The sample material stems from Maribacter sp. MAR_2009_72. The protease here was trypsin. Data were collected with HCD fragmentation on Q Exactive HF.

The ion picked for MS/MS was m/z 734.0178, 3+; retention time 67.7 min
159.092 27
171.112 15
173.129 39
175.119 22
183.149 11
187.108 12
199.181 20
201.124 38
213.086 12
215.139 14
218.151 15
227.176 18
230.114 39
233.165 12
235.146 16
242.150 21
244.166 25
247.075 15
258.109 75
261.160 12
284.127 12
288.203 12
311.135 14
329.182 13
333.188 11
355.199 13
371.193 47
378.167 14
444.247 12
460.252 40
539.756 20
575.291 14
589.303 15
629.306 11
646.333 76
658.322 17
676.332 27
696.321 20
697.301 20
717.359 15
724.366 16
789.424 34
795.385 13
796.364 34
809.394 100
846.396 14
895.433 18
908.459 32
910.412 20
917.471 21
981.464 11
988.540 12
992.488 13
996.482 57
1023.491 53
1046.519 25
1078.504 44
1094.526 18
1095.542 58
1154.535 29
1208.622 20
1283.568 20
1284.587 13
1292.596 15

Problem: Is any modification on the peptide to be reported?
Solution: No, none.

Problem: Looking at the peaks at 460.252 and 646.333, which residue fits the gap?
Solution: gap=186.081; residue=tryptophan (W); residue mass=186.079

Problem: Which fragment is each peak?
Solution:
y2 +AK	218.151
y4 +NQ	460.252
y5 +W	646.333
y6 +Y	809.394
y7 +V	908.459
y8 +D	1023.491
y9 +M	1154.535
y10 +E	1283.568
b2 +SL	201.124
b4 +KD	444.247
b5 +M	575.291
b6 +T	676.332
b7 +L	789.424
b8 +Q	917.471
b9 +E	1046.519
b11 +MD	1292.596
b12^2 +V	696.321
y3-NH3	329.182
y5-NH3	629.306
y11-H2O^2	697.301
b6-H2O	658.322
a2	173.129
internal TL	215.139
internal QE-CO	230.114
internal LQ	242.150
internal DM	247.075
internal QE	258.109
internal LQE	371.193
internal DVY	378.167
Imm-W	159.092

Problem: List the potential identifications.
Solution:
1. SLKDMTLQEMDVYWNQAK (0.99)

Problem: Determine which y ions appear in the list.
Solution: y2, y4, y5, y6, y7, y8, y9 and y10.

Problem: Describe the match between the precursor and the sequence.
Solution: Theory gives m/z 734.0186; the error is then -1.1 ppm.

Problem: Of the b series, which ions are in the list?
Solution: b2, b4, b5, b6, b7, b8, b9, b11 and b12.